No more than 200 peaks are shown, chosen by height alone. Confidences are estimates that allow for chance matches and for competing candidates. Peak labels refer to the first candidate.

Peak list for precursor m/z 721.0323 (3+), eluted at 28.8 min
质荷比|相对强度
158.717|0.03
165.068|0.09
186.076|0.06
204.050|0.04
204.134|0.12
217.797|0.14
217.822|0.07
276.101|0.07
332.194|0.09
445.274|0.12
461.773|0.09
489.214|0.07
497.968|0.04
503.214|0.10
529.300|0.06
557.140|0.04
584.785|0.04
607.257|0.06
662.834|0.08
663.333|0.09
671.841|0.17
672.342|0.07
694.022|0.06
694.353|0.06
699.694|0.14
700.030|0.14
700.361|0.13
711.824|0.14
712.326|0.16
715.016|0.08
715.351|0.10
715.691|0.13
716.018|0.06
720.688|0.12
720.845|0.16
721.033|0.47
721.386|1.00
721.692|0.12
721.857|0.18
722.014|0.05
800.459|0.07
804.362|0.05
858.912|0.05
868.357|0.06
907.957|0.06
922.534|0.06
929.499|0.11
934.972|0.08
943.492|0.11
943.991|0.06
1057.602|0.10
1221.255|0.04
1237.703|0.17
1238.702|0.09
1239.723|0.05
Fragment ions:
- y2+, 204.134
- y3+, 332.194
- y4+, 445.274
- y7+, 800.459
- y8+, 929.499
- y9+, 1057.602
- y9++, 529.300
- y16++, 943.492
- b2+, 276.101
- b7+, 868.357
- b8++, 503.214
- b14++, 858.912
- y16-NH3++, 934.972
- b7-CH4SO+, 804.362
- precursor-CH4SO+++, 699.694
- precursor-H2O+++, 715.016
- precursor+++, 721.033
- precursor-CH4SO+++ iso1, 700.030
- precursor-CH4SO+++ iso2, 700.361
- precursor-H2O+++ iso1, 715.351
- precursor-H2O+++ iso2, 715.691
- y16++ iso1, 943.991
Top candidate: M[+15.9949]QASYRDHVKEVQQLQGK - 99%
Chemical formula: C91H149N29O30S; Bond coverage: 9 of 17; Protein match: Ribosome-binding protein 1 (Rrbp1, Q99PL5); Protein positions: 965-982; Protein's organism: Mus musculus; Residues whose order the peaks leave open: M1-Q2, A3-D7, V12-Q14, G17-K18

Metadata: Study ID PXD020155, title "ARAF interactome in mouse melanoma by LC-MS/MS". Material from Mus musculus was analysed. Sample conditions: strain: NRAS-mutated mouse melanoma cells; material: cultured melanoma cells; medium: HAM F-12 with 10% fetal bovine serum; extract: anti-ARAF immunoprecipitation, on-bead tryptic digest. Proteins were subjected to digestion with trypsin. Tandem mass spectra were obtained on Q Exactive HF-X by means of HCD fragmentation.